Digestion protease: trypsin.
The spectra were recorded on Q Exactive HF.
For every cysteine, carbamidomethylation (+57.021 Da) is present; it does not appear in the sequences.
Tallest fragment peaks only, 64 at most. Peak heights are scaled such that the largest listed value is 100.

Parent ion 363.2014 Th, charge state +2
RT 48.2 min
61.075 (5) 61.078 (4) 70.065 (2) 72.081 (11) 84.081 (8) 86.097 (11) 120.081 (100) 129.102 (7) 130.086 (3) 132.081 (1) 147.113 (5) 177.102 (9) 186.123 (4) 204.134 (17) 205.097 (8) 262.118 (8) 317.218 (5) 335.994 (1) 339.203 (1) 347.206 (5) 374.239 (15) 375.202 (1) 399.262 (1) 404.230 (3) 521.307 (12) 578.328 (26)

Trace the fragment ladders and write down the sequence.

The 2+ precursor ion, m/z 363.2014, has neutral mass 724.388 Da.

Series: y; read from: C-terminus; start: water plus a proton (19.018):
y1 147.113: +128.095 = K
y2 204.134: +57.021 = G
y3 317.218: +113.084 = L/I
y4 374.239: +57.021 = G
y5 521.307: +147.068 = F
y6 578.328: +57.021 = G
Taking the last y ion from MH+ leaves 147.07 = F

Record: peptide FGFGLGK, matched; mass 724.391 Da, calculated. These steps cannot tell L from I.

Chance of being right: 99%
Matched peaks:
147.113,y1
204.134,y2
317.218,y3
374.239,y4
521.307,y5
578.328,y6
205.097,b2
129.102,y1-H2O
130.086,y1-NH3
186.123,y2-H2O
177.102,a2
262.118,internal-GFG
375.202,internal-GFGL
84.081,imm. K-NH3
86.097,imm. L/I
120.081,imm. F